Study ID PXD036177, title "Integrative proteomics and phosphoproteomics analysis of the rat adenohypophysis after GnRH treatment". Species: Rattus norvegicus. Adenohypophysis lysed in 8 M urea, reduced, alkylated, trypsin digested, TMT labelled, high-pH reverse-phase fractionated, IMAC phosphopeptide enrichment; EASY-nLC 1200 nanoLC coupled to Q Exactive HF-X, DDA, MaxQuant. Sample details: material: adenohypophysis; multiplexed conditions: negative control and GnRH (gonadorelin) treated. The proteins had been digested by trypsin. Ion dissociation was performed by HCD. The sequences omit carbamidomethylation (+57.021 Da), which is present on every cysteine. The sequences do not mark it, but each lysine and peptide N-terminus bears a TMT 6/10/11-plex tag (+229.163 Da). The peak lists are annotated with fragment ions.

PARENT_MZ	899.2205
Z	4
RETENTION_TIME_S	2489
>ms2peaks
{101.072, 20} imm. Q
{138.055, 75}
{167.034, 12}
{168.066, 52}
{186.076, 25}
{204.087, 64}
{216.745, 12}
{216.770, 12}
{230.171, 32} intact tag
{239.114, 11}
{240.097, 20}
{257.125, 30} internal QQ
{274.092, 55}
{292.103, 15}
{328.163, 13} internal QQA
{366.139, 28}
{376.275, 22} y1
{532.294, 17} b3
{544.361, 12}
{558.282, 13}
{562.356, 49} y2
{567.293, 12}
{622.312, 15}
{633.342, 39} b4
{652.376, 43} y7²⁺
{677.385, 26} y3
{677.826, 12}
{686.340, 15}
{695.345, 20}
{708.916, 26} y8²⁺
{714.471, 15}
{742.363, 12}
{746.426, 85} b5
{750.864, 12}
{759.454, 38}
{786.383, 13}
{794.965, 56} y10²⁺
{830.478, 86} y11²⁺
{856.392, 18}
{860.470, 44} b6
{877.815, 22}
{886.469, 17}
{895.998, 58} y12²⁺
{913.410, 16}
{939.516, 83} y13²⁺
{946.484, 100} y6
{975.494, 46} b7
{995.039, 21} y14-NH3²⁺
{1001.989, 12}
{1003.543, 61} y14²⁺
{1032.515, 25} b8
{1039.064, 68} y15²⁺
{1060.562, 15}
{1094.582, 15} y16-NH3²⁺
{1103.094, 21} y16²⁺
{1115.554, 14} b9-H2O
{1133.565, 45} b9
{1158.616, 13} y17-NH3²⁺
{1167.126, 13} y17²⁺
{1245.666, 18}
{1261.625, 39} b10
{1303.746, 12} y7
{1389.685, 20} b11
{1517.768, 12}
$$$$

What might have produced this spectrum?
{"NTSTINN[+0.9840]GTQQQAQSMAATIKPGDDWK": "very high"}

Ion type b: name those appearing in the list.
b3, b4, b5, b6, b7, b8, b9, b10 and b11.

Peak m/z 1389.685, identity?
The ion at m/z 1389.685 is b11, corresponding to the first 11 residues (NTSTINNGTQQ), charge 1+.

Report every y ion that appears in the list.
y1, y2, y3, y6, y7, y8, y10, y11, y12, y13, y14, y15, y16 and y17.

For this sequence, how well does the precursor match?
Error +3.6 ppm vs. calculated m/z 899.2173.